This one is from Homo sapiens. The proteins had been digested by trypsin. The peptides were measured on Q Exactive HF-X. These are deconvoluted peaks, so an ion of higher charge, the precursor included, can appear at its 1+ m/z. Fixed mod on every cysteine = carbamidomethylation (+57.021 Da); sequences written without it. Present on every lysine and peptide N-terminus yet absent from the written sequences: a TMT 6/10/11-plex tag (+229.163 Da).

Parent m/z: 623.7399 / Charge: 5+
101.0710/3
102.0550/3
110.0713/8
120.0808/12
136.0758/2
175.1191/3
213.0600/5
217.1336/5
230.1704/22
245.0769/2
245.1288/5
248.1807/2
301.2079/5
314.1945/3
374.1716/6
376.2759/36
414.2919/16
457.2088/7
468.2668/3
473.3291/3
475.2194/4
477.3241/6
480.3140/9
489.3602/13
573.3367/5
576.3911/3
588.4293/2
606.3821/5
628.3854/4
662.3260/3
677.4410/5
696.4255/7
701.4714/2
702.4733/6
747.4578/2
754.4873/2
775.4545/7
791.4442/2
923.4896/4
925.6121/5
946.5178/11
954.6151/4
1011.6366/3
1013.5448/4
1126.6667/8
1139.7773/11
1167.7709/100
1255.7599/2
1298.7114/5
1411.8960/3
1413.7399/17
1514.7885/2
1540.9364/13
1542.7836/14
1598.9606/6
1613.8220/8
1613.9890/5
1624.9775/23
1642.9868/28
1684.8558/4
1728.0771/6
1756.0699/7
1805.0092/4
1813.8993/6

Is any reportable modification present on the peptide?
Modified: yes (deamidation on N7).

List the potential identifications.
1) KNPGVGN[Deamidated]GDDEAAELMQQVNVLK: 0.98

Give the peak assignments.
101.0710 [imm. Q], 102.0550 [imm. E], 230.1704 [intact tag], 376.2759 [y1], 489.3602 [y2], 588.4293 [y3], 701.4714 [b2], 702.4733 [y4], 954.6151 [b5], 1011.6366 [b6], 1126.6667 [b7], 1298.7114 [b9], 1413.7399 [b10], 1514.7885 [a11], 1542.7836 [b11], 1613.8220 [b12], 1684.8558 [b13], 1813.8993 [b14]

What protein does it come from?
Microtubule-associated protein RP/EB family member 1 (MAPRE1, Q15691), residues 182 to 204.